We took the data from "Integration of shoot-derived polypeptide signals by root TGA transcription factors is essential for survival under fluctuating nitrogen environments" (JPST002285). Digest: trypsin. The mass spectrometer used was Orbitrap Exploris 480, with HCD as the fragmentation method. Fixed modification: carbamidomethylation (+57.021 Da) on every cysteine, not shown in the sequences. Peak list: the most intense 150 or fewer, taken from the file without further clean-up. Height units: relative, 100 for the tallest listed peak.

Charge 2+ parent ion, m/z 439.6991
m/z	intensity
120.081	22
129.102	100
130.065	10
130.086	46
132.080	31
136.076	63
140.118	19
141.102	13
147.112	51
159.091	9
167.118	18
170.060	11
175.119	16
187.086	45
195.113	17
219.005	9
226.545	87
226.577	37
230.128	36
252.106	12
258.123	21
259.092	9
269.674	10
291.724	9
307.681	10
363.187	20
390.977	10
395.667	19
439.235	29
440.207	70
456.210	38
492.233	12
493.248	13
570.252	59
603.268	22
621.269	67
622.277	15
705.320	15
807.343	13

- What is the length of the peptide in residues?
  Residues: 7.

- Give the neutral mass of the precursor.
  Subtract 1.00728 from the m/z and multiply the result by 2: 877.384 Da.

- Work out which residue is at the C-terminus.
  Lysine, symbol K.

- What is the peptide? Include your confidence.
  AWEESEK (0.99)

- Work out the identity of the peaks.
  147.112: y1; 363.187: y3; 492.233: y4; 621.269: y5; 807.343: y6; 258.123: b2; 129.102: y1-H2O; 130.086: y1-NH3; 603.268: y5-H2O; 395.667: y6-NH3²⁺; 230.128: a2; 159.091: immonium W; 622.277: y5 isotope

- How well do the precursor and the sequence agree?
  m/z calculated: 439.6982. Resulting error: +2.1 ppm.

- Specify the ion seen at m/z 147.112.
  Identity of m/z 147.112: y1 - the last residue (K), charge 1+.

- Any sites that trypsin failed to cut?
  Zero.

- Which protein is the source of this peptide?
  Uncharacterized protein At3g61260 (At3g61260, Q9M2D8), residues 109 to 115 (shared; other genes: 4).